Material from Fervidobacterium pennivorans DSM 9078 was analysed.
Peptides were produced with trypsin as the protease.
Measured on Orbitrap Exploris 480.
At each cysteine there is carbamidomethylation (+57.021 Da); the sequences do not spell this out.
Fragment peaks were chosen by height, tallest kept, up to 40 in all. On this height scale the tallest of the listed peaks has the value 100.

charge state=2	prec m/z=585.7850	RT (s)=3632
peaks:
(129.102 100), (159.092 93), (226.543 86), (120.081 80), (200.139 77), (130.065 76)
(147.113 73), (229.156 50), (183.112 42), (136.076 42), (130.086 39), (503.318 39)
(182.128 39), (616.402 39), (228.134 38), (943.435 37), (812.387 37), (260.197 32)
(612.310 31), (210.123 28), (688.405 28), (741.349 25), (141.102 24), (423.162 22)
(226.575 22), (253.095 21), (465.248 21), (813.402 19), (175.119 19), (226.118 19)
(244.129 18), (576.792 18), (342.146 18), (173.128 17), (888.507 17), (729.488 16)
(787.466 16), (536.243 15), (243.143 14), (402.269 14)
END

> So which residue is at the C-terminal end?
Lysine, K.

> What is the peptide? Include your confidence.
QVMAEFGNFK
Chance of being right: 99%

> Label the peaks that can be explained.
m/z 120.08: immonium F
m/z 129.10: y1-H2O
m/z 130.09: y1-NH3
m/z 147.11: y1
m/z 200.14: a2
m/z 210.12: b2-H2O
m/z 228.13: b2
m/z 342.15: b3-NH3
m/z 465.25: y4
m/z 612.31: y5
m/z 741.35: y6
m/z 812.39: y7
m/z 943.44: y8

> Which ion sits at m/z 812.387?
m/z 812.387 is due to y7, that is, the last 7 residues (AEFGNFK), charge 1+.

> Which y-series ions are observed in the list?
y1, y4, y5, y6, y7 and y8.